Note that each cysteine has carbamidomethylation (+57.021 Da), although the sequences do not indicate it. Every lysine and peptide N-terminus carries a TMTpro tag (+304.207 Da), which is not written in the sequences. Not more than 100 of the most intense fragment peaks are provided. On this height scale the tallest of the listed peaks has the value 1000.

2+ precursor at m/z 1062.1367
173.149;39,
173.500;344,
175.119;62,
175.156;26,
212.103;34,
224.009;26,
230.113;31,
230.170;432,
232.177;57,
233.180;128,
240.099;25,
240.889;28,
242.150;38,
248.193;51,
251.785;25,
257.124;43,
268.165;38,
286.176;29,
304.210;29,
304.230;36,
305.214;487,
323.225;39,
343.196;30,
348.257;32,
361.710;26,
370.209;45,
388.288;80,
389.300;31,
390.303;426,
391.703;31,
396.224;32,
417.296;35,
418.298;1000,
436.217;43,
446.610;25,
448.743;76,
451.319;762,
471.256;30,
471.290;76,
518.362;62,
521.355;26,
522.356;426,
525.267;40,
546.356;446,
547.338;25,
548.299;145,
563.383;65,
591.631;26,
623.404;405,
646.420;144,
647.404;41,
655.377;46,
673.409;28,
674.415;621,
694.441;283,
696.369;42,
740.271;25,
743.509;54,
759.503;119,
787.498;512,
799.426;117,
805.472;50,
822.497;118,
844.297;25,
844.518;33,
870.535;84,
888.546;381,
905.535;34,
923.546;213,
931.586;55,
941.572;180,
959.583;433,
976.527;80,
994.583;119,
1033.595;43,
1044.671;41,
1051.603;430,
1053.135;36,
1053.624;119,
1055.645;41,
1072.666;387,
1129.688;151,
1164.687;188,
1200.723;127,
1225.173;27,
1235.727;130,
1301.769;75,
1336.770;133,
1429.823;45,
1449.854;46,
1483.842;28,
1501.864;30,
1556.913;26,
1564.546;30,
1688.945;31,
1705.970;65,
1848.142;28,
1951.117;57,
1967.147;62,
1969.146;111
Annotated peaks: {"212.103": "int TQ-H2O", "230.113": "int TQ", "242.150": "int QL", "257.124": "int QQ", "268.165": "int LTA-H2O", "286.176": "int LTA", "305.214": "intact tag", "343.196": "int QLT", "370.209": "int QQL", "390.303": "a1", "418.298": "b1", "451.319": "y1", "471.256": "int QQLT", "518.362": "a2", "522.356": "y2", "546.356": "b2", "623.404": "y3", "646.420": "a3", "674.415": "b3", "694.441": "y4", "759.503": "a4", "787.498": "b4", "805.472": "y5-NH3", "822.497": "y5", "870.535": "b5-H2O", "888.546": "b5", "905.535": "y6-H2O", "923.546": "y6", "931.586": "a6", "941.572": "b6-H2O", "959.583": "b6", "994.583": "y7", "1033.595": "y8-H2O", "1044.671": "a7", "1051.603": "y8", "1053.135": "prec-H2O²⁺", "1053.624": "prec-NH3²⁺", "1055.645": "b7-NH3", "1072.666": "b7", "1129.688": "b8", "1164.687": "y9", "1200.723": "b9", "1235.727": "y10", "1301.769": "b10", "1336.770": "y11", "1429.823": "b11", "1449.854": "y12", "1483.842": "b12-NH3", "1688.945": "y14-NH3", "1705.970": "y14"}
Top hit: IQQLTALGATQATAK [99%]
Intensity explained: 76%; Cleavages seen: 14 of 14; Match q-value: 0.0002; Taxon: Rattus norvegicus; Order not shown by the fragments: none

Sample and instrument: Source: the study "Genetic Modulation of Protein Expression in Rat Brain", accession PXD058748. The sample is from Rattus norvegicus. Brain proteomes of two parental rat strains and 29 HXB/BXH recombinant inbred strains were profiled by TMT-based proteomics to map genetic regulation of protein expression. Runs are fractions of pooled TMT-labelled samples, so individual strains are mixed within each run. Recorded for this sample: material: whole brain. Enzyme used for proteolysis: trypsin. Mass spectrometer Orbitrap Fusion, fragmentation HCD.